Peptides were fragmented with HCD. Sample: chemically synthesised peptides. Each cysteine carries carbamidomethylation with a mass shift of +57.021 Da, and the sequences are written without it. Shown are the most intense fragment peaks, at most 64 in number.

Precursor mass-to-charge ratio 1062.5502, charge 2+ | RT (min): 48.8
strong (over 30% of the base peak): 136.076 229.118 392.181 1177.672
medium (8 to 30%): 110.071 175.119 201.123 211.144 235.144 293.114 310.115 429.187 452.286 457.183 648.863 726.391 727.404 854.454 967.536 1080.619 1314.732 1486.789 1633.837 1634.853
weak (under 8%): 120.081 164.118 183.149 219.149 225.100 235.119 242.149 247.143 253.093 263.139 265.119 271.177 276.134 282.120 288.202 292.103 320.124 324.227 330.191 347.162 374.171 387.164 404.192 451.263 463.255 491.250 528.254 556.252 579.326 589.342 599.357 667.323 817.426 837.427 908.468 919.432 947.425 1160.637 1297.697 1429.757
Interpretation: VEYVFGDHPLIQFQYIR (prob. 99%)
Modifications: none
Formula: C102H146N24O26
Monoisotopic mass: 2123.0840 Da
Bonds covered: 15 of 16
Order not fixed by the main ion series: V1-E2
Peak annotations:
- y1, 175.119
- y2, 288.202
- y3, 451.263
- y4, 579.326
- y5, 726.391
- y6, 854.454
- y7, 967.536
- y8, 1080.619
- y9, 1177.672
- y9++, 589.342
- y10, 1314.732
- y11, 1429.757
- y12, 1486.789
- y13, 1633.837
- y13++, 817.426
- b2, 229.118
- b3, 392.181
- b4, 491.250
- b8, 947.425
- b14++, 837.427
- y2-NH3, 271.177
- y9-NH3, 1160.637
- y10-NH3, 1297.697
- b3-H2O, 374.171
- a2, 201.123
- a4, 463.255
- a8, 919.432
- int. PL-CO, 183.149
- int. PL, 211.144
- int. VF-CO, 219.149
- int. DH-CO, 225.100
- int. HP, 235.119
- int. YV-CO, 235.144
- int. IQ, 242.149
- int. VF, 247.143
- int. DH, 253.093
- int. YV, 263.139
- int. EY-CO, 265.119
- int. QF, 276.134
- int. EY, 293.114
- int. GDH, 310.115
- int. FGD, 320.124
- int. PLI, 324.227
- int. QFQ, 404.192
- int. PLIQ, 452.286
- int. FGDH, 457.183
- int. PLIQF, 599.357
- imm(H), 110.071
- imm(F), 120.081
- imm(Y), 136.076
- y13 iso1, 1634.853